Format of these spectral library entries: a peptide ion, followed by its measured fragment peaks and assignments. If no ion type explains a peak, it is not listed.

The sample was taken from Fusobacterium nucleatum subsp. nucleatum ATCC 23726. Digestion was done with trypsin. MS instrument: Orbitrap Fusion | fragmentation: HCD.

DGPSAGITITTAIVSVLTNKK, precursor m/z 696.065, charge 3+
157.097 170 internal-PS-CO
167.082 166 internal-PS-H2O
171.113 91 internal-GI
185.092 184 internal-PS
187.144 281 internal-IT-CO
215.139 245 internal-IT
216.098 93 internal-TN
238.119 106 internal-PSA-H2O
242.114 76 a3
243.146 120 internal-NK
252.098 89 b3-H2O
254.150 244 internal-GIT-H2O
256.130 137 internal-PSA
270.109 105 b3
272.161 296 internal-GIT
275.208 112 y2
298.177 115 internal-TIT-H2O
313.151 107 internal-GPSA
316.187 86 internal-TIT
339.131 273 b4-H2O
343.199 100 internal-AGIT
344.194 102 internal-TNK
387.225 91 internal-ITTA
389.252 216 y3
410.168 293 b5-H2O
426.236 126 internal-PSAGI
428.179 92 b5
467.190 78 b6-H2O
490.300 429 y4
527.284 118 internal-PSAGIT
603.384 447 y5
637.889 85 y12++
702.453 264 y6
789.485 999 y7
870.541 77 y8-H2O
871.531 75 y8-NH3
888.554 959 y8
1001.638 582 y9
1072.674 429 y10
1173.722 482 y11
1257.752 82 y12-NH3
1274.770 723 y12
1387.853 145 y13
1488.902 144 y14
Confidence: firm, 99%